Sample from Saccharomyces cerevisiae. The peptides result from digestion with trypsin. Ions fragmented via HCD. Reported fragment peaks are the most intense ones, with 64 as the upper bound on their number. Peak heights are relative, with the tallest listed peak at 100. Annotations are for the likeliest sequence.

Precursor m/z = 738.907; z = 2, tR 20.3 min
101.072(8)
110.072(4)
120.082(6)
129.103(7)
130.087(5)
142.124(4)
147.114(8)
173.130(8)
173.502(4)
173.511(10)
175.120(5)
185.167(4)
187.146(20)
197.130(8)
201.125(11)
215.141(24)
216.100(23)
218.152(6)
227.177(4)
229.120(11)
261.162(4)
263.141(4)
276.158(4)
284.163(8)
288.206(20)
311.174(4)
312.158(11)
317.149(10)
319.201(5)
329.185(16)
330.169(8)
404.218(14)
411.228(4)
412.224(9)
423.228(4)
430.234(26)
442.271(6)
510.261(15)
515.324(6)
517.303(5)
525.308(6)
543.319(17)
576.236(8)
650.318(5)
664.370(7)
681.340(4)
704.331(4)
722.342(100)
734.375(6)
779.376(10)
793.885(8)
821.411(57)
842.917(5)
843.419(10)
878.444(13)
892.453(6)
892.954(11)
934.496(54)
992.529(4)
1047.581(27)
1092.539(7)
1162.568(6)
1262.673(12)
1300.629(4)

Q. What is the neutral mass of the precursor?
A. The neutral mass is 1475.799 Da, from (m/z − 1.00728) × 2.

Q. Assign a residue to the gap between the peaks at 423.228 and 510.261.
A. For a gap of 87.033, the match is serine (S), with residue mass 87.032.

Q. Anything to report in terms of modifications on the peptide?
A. No modification to report.

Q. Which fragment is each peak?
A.
mz,ion
147.11,y1 +K
276.16,y2 +E
423.23,y3 +F
510.26,y4 +S
722.34,y6 +PD
821.41,y7 +V
934.50,y8 +I
1047.58,y9 +L
1262.67,y11 +SQ
215.14,b2 +IT
430.23,b4 +SQ
543.32,b5 +L
129.10,y1-H2O
130.09,y1-NH3
704.33,y6-H2O
197.13,b2-H2O
284.16,b3-H2O
412.22,b4-H2O
525.31,b5-H2O
187.15,a2
515.32,a5
216.10,internal SQ
227.18,internal LI
311.17,internal SQL-H2O
312.16,internal VPD
317.15,internal TSQ
329.19,internal SQL
442.27,internal SQLI
576.24,internal PDSFE
101.07,Imm-Q
120.08,Imm-F

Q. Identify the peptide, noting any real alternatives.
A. ITSQLIVPDSFEK - 0.99